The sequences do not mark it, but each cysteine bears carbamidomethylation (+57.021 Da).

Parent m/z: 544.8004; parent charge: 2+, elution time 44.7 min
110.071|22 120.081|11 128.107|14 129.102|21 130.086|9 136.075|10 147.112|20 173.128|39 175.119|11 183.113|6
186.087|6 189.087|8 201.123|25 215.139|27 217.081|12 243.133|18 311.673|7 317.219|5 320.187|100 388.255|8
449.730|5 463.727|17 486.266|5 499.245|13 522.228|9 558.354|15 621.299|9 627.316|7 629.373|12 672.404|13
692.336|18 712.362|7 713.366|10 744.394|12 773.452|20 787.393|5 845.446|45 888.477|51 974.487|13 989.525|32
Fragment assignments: 147.112 y_1, 317.219 y_3, 388.255 y_4, 672.404 y_7, 773.452 y_8, 888.477 y_9, 989.525 y_10, 201.123 b_2, 129.102 y_1-H2O, 130.086 y_1-NH3, 486.266 y_10-H2O²⁺, 183.113 b_2-H2O, 173.128 a_2
Best hit: VTDTNGLAAVK [99%]
Modified residues: none
Chemical formula: C46H81N13O17
Precursor mass error: -1.0 ppm
Observed mass: 1087.586 Da

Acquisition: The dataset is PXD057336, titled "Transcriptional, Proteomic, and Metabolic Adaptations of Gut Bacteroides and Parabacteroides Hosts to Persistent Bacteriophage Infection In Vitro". enzyme=trypsin. Mass spectrometer Orbitrap Exploris 480, fragmentation HCD.